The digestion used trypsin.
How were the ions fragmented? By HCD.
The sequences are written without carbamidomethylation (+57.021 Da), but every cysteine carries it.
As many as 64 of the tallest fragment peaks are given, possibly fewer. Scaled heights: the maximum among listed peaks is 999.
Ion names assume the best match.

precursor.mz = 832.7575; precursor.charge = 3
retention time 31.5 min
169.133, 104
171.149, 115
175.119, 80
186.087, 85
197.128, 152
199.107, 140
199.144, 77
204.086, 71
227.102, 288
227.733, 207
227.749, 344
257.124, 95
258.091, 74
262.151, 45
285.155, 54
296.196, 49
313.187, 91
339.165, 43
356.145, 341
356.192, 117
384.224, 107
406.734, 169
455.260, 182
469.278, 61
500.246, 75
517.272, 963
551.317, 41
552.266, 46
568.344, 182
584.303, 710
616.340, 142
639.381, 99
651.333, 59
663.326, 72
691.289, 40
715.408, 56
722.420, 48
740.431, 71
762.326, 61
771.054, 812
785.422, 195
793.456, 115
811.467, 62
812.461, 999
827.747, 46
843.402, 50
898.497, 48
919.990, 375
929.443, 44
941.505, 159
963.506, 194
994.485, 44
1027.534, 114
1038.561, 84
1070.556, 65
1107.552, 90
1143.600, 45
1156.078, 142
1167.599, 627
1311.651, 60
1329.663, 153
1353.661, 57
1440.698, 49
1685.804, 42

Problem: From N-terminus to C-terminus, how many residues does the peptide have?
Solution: The peptide is 26 residues long.

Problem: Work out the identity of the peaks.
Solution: internal PV-CO (169.133), a2 (171.149), y1 (175.119), internal NA (186.087), internal PV (197.128), internal EP-CO (199.107), b2 (199.144), internal EP (227.102), internal NAA (257.124), y2 (262.151), internal VNA (285.155), internal PVV (296.196), b3 (313.187), internal EPE (356.145), internal VNAA (356.192), b4 (384.224), y8++ (406.734), b5 (455.260), y5-NH3 (500.246), y5 (517.272), b6-NH3 (551.317), internal PEEPV (552.266), b6 (568.344), y11++ (584.303), y6 (616.340), b7 (639.381), internal PEEPVV (651.333), y7 (715.408), b8-H2O (722.420), b8 (740.431), b9-H2O (793.456), b9 (811.467), y8 (812.461), y17++ (843.402), b10 (898.497), y19++ (929.443), y9 (941.505), b12-H2O (1038.561), y10 (1070.556), b13 (1143.600), y11 (1167.599), b15-H2O (1311.651), b15 (1329.663), y13 (1353.661), y14 (1440.698), y17 (1685.804)

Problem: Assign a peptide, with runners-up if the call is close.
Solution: VVNAAIATASSASGEPEEPVVPSASR [very high]